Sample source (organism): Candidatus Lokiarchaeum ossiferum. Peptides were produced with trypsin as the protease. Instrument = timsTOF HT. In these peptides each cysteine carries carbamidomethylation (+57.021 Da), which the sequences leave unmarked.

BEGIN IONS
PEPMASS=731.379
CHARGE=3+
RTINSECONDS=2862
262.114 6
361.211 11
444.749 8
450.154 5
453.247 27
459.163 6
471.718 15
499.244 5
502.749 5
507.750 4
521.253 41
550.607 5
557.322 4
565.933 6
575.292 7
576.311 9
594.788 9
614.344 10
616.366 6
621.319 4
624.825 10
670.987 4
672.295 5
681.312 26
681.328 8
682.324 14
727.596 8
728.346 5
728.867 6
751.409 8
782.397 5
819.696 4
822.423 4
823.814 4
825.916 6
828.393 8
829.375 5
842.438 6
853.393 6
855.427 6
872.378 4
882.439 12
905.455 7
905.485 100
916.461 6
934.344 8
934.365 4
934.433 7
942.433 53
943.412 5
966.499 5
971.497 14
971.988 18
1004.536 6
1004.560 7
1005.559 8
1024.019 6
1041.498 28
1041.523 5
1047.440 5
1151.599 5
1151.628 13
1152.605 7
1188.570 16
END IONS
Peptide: HIIDSDFNVFVPGHGPVVDK (prob. 99%)
Mods: none | Elemental formula: C101H150N26O29 | Explained intensity: 57% | Bond coverage: 11 of 19 | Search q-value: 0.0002 | Protein match: Metallo-beta-lactamase domain-containing protein (NEF87_001675, A0ABY6HPD5) | Protein's organism: Candidatus Lokiarchaeum | Precursor neutral mass: 2191.115 Da
Peak assignments: 361.211 y3, 557.322 y5, 614.344 y6, 751.409 y7, 905.485 y9, 453.247 y9^2, 1004.560 y10, 1151.628 y11, 576.311 y11^2, 971.497 y18^2, 681.328 b6, 828.393 b7, 942.433 b8, 471.718 b8^2, 1041.498 b9, 521.253 b9^2, 1188.570 b10, 594.788 b10^2, 916.461 b17^2, 1005.559 y10 isotope